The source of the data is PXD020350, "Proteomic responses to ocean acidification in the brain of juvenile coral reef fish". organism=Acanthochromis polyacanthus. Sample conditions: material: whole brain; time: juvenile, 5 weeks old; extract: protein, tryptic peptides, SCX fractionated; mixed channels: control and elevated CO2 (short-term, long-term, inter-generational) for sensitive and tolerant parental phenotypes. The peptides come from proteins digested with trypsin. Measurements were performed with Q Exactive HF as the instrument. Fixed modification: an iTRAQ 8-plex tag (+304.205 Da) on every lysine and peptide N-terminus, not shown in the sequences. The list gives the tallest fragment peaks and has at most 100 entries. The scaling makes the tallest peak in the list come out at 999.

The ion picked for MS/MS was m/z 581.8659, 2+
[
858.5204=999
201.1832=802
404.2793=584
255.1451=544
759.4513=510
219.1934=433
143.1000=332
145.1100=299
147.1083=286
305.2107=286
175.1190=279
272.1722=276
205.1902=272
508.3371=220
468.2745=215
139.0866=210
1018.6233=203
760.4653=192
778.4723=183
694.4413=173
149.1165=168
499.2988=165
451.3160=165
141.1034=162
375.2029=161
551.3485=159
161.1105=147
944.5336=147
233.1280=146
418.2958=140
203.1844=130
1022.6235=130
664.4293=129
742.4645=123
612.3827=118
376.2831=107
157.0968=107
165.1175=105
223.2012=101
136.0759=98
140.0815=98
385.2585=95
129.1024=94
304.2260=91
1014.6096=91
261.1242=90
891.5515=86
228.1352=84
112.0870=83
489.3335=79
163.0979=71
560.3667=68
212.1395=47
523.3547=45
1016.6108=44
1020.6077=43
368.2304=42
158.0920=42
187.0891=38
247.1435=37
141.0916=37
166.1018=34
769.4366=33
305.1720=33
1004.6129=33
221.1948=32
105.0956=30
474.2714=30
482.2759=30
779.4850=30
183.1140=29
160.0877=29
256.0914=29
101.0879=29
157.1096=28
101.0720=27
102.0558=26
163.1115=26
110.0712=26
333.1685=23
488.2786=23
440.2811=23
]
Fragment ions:
175.12: y1 +R
272.17: y2 +P
385.26: y3 +L
499.30: y4 +N
612.38: y5 +I
759.45: y6 +F
404.28: b1 +V
551.35: b2 +F
664.43: b3 +I
778.47: b4 +N
891.55: b5 +L
157.11: y1-H2O
158.09: y1-NH3
255.15: y2-NH3
368.23: y3-NH3
482.28: y4-NH3
760.47: b4-H2O
376.28: a1
523.35: a2
375.20: FIN internal
112.09: imm R-NH3
305.21: intact tag
Possible sequences:
#1 VFINLPR (about even)
#2 VFLNIPR (about even)
I/L variants: identical fragment masses.
Observed mass: 1161.717 Da